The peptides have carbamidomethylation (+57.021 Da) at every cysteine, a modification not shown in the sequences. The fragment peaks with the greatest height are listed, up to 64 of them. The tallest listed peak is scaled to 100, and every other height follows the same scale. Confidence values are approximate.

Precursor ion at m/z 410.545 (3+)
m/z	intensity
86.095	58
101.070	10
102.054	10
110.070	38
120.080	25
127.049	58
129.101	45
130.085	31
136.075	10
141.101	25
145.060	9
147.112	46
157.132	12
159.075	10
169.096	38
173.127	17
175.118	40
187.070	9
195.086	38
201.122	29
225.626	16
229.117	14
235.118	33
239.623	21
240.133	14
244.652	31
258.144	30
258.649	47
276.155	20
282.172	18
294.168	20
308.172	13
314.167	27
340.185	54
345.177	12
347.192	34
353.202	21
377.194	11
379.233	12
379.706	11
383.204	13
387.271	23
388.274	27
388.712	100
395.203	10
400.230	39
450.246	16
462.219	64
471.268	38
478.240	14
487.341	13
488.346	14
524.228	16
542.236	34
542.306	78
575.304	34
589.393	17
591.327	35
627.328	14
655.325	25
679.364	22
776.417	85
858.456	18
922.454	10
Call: IGHSM(ox)ILDAEK
Estimated probability: 99%
Modified residues: oxidation on M5
Chemical formula: C52H88N14O18S
Calculated monoisotopic mass: 1228.6122 Da
Matched intensity: 34%
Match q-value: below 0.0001
Source protein: Cysteine synthase (KIW84_073094, A0A9D4VMZ2)
Location: 112-122
Taxon: Pisum sativum
Measured neutral mass: 1228.613 Da
Stretches of unproven order: I1-H3
Identified fragments:
86.095 imm. L/I
102.054 imm. E
110.070 imm. H
129.101 y1-H2O
130.085 y1-NH3
147.112 y1
258.144 y2-H2O
276.155 y2
308.172 b3
347.192 y3
377.194 b4-H2O
395.203 b4
462.219 y4
478.240 b5-CH4SO
524.228 b5-H2O
542.236 b5
575.304 y5
591.327 b6-CH4SO
627.328 a6
655.325 b6
858.456 y8-CH4SO
922.454 y8
Probable second peptide in the scan: GDPAIPHAAPQR (3+, m/z 410.55): y1 175.118, y3 400.230, y4 471.268, y5 542.306, y6 679.364, y7 776.417

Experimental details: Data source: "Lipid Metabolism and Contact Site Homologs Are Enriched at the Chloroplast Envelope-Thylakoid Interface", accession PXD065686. The material is from Lathyrus oleraceus. Recorded for this sample: material: chloroplast membrane fraction; extract: sucrose gradient membrane fraction, in-gel tryptic digest. Digested with trypsin. Acquisition instrument: Orbitrap Eclipse.